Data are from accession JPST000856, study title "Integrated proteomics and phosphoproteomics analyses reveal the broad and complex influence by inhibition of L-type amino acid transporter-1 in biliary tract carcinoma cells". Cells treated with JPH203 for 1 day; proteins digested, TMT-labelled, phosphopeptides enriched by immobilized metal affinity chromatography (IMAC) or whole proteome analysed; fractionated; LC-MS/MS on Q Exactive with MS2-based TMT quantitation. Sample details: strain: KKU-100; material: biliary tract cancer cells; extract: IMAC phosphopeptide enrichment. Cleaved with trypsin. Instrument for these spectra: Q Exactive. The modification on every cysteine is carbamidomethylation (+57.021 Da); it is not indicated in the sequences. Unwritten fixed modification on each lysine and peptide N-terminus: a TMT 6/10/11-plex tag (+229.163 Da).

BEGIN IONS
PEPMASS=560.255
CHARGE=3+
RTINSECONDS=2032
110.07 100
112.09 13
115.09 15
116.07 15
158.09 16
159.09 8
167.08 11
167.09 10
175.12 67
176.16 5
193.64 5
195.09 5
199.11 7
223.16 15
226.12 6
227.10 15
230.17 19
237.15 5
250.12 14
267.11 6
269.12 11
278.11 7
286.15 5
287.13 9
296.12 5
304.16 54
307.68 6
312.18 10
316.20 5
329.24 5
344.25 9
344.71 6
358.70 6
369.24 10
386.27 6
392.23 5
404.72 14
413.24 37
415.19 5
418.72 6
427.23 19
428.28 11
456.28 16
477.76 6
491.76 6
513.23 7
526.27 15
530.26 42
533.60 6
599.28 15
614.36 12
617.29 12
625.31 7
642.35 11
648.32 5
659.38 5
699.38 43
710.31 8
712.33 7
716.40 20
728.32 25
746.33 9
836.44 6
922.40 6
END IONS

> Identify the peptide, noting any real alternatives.
RSWGHES(+79.97)PEER
Match probability: 0.99

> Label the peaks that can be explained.
110.07	H immonium
175.12	y1
304.16	y2
699.38	b4-17
530.26	y4
728.32	y6-98
716.40	b4
230.17	intact tag
427.23	b5^2+
158.09	y1-17
456.28	b2-17
227.10	int(PE)
599.28	y5-98
526.27	b7-98^2+
112.09	R-17 immonium
642.35	b3-17
167.09	int(GH-28)
287.13	y2-17
159.09	W immonium
199.11	int(PE-28)
513.23	y4-17
267.11	int(HE)
491.76	b6^2+
386.27	b1
922.40	y8-98
358.70	b4^2+
836.44	b5-17
418.72	b5-17^2+
195.09	int(GH)
237.15	b2^2+
286.15	y2-18
193.64	b1^2+
415.19	y3-18
659.38	b3

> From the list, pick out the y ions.
y1, y2 and y4.

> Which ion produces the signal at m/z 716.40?
The peak at m/z 716.40 is the ion b4, which here means the first 4 residues (RSWG), charge 1+.